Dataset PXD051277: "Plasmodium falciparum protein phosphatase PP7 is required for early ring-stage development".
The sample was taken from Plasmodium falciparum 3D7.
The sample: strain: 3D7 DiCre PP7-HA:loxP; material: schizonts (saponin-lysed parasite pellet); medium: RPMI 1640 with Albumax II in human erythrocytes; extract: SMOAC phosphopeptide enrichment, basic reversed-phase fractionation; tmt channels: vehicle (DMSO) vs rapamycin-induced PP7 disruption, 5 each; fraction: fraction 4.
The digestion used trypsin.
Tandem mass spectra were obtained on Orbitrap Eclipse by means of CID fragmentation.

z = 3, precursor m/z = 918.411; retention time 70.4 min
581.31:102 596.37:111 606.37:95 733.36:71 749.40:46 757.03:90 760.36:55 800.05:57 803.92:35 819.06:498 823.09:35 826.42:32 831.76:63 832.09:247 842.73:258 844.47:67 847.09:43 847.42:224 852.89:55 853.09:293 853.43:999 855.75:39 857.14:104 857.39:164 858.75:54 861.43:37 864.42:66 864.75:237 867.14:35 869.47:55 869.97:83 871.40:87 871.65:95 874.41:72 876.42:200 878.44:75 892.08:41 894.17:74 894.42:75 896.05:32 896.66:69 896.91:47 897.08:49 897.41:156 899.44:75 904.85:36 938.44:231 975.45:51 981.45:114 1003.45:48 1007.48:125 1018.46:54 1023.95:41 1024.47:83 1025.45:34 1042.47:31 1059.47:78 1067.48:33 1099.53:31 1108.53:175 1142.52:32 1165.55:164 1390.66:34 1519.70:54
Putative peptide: [TMT6plex]-NNNC[Carbamidomethyl]S[Phospho]FM[Oxidation]S[Phospho]SDK[TMT6plex]LDTEK[TMT6plex]
Probability: 0.25
Other possibilities: [TMT6plex]-NNNC[Carbamidomethyl]S[Phospho]FM[Oxidation]SS[Phospho]DK[TMT6plex]LDTEK[TMT6plex] (0.20); [TMT6plex]-NNNC[Carbamidomethyl]SFM[Oxidation]S[Phospho]S[Phospho]DK[TMT6plex]LDTEK[TMT6plex] (0.10)
Positional isomers that this scan does not fully resolve.
Observed mass: 2752.211 Da
Annotated peaks, taking the likeliest candidate:
606.37: y3
596.37: y6++
1042.47: y13-H3PO4++
1025.45: b13-H3PO4++
897.08: prec-CH4SO+++